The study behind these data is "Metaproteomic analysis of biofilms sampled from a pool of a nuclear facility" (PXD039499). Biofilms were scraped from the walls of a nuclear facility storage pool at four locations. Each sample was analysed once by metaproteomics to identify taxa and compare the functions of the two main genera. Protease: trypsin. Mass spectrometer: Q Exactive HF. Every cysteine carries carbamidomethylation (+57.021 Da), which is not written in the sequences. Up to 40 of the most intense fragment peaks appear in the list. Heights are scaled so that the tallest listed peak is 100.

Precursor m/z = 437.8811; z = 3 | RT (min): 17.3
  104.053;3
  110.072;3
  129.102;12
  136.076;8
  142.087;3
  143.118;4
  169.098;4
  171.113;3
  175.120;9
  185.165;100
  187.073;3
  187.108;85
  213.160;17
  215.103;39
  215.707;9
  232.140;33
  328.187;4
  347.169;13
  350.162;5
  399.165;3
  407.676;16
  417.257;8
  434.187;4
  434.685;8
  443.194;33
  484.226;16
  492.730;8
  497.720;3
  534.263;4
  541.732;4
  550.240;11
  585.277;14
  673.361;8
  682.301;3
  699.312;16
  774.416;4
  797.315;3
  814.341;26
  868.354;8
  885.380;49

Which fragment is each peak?
110.07 (immonium H); 143.12 (VA-CO internal); 171.11 (VA internal); 175.12 (y1); 185.17 (a2); 187.07 (AN(deam) internal); 187.11 (VD-CO internal); 213.16 (b2); 215.10 (VD internal); 232.14 (y2); 328.19 (b3); 347.17 (y3); 350.16 (y6++); 399.17 (y7-NH3++); 407.68 (y7++); 434.19 (y8-H2O++); 434.69 (y8-NH3++); 443.19 (y8++); 484.23 (y4); 492.73 (y9++); 541.73 (y10-NH3++); 550.24 (y10++); 585.28 (y5); 682.30 (y6-NH3); 699.31 (y6); 797.32 (y7-NH3); 814.34 (y7); 868.35 (y8-NH3); 885.38 (y8)

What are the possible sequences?
#1 LVDVAN(deam)NTHDGR, firm

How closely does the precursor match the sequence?
Calculation gives m/z 437.8811, hence an error of 0.0 ppm.

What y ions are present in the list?
y1, y2, y3, y4, y5, y6, y7, y8, y9 and y10.

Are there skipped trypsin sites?
Zero.

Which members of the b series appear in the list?
b2 and b3.